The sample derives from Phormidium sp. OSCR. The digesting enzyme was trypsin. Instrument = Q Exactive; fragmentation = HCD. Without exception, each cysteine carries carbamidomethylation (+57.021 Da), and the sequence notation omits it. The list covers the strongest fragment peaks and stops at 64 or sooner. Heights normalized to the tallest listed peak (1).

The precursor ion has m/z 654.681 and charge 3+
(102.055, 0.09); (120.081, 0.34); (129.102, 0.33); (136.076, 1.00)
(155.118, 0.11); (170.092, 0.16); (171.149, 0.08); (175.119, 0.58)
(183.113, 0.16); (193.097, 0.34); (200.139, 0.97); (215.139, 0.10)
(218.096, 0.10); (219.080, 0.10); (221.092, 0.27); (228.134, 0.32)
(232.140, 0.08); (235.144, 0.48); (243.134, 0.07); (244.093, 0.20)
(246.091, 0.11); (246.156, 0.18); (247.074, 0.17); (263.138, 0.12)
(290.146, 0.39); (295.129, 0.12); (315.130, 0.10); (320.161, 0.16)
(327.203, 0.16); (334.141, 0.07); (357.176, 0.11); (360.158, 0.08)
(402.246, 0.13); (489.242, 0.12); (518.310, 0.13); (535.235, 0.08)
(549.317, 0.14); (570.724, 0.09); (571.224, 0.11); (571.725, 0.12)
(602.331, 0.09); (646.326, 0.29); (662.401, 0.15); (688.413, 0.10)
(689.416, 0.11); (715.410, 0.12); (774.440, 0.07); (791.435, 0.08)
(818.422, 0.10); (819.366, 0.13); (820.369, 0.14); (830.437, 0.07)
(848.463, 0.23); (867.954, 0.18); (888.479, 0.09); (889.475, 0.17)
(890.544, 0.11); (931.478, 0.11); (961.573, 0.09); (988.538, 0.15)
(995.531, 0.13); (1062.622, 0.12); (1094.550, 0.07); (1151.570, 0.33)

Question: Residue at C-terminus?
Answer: Arginine, R.

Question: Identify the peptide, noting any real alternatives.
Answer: NLVGGELKGYTDLLNEAR [0.99]

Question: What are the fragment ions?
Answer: {"y1": 175.119, "y2": 246.156, "y4": 489.242, "y5": 602.331, "y6": 715.410, "y7": 830.437, "y8": 931.478, "y9": 1094.550, "y10": 1151.570, "y15(2+)": 818.422, "y16(2+)": 867.954, "b2": 228.134, "b3": 327.203, "a2": 200.139, "GGE internal": 244.093, "NEA internal": 315.130, "LNE internal": 357.176, "Imm-E": 102.055, "Imm-Y": 136.076}

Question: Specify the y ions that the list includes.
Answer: y1, y2, y4, y5, y6, y7, y8, y9, y10, y15 and y16.